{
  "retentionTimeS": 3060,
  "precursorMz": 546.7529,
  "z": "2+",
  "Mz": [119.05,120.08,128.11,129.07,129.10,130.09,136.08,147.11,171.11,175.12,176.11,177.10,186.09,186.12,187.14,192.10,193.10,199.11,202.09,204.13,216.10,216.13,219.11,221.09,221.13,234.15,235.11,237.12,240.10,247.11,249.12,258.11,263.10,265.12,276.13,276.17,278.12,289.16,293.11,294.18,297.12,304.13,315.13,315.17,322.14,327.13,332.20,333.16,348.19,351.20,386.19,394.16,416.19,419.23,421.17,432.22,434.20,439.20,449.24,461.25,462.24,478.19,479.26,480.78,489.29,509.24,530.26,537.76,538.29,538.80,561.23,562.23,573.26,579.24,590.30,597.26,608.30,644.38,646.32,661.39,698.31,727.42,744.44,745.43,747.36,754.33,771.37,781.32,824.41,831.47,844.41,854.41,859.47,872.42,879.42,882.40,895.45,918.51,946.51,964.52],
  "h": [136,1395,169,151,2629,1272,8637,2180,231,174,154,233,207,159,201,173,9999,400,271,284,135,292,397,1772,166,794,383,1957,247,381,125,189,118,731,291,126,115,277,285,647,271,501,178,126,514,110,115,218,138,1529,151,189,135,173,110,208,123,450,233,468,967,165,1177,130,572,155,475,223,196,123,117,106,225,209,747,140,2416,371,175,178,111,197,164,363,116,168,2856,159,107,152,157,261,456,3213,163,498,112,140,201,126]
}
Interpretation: GYTYEQGFK (confidence 0.99)
Matched intensity: 77%; Bond coverage: 7 of 8; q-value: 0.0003; Protein match: Luciferin 4-monooxygenase (101747041, A0A8R1WI92); Location: 68-76; Taxon: Bombyx mori; Precursor neutral mass: 1091.491 Da; Order taken from the database: G1-Y2
Identified fragments: a2 193.10 | imm. Y 136.08 | y7 872.42 | y6 771.37 | y1-H2O 129.10 | y5 608.30 | y1 147.11 | int. YT-CO 237.12 | b2 221.09 | y3 351.20 | imm. F 120.08 | y1-NH3 130.09 | y4 479.26 | y4-NH3 462.24 | y5-H2O 590.30 | int. YT 265.12 | y2 294.18 | b3 322.14 | b3-H2O 304.13 | y4-H2O 461.25 | int. YT-H2O 247.11 | int. YE 293.11 | y7-H2O 854.41 | int. EQ-H2O 240.10 | int. QGF 333.16 | int. QG 186.09 | int. TYE 394.16 | int. EQ 258.11 | int. YEQG 478.19 | b7-H2O 781.32 | y8-H2O++ 509.24 | y6++ 386.19 | y2-H2O 276.17 | int. YEQ 421.17

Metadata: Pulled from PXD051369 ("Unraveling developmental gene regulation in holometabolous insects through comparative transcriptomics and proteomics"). Sample: Bombyx mori. The proteins underwent trypsin digestion. Fragmentation by HCD; spectra measured on Orbitrap Exploris 480.